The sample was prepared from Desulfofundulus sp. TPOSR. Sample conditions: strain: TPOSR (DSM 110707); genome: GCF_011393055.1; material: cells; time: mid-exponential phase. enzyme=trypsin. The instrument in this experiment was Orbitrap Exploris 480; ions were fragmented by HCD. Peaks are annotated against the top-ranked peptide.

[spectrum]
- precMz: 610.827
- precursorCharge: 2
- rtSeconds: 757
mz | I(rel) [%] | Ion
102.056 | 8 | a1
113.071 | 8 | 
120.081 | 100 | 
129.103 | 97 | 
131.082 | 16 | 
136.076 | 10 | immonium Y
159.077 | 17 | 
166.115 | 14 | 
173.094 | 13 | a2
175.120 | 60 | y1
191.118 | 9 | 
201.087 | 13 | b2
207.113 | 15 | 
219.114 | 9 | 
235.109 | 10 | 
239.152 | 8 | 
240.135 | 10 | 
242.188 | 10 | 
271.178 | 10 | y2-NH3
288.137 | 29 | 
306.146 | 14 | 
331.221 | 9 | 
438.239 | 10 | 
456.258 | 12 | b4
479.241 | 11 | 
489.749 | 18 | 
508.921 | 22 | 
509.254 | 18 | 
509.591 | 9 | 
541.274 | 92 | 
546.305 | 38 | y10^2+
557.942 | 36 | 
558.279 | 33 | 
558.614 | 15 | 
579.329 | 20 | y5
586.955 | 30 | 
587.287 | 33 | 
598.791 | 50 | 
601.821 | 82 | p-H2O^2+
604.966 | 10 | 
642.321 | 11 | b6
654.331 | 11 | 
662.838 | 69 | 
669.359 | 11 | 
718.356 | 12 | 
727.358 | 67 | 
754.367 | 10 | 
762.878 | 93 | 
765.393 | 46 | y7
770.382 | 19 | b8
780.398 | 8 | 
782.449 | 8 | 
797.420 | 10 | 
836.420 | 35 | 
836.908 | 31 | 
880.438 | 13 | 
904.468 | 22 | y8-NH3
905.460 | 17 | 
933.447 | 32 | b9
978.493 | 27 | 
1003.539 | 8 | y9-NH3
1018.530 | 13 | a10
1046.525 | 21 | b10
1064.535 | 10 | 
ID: EAVRGEGAYLR 99%
Bond coverage: 7 of 10; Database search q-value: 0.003; Measured neutral mass: 1219.639 Da; Specificity: one end was not made by the enzyme; Residues the ladder does not order: V3-R4, G5-E6, G7-A8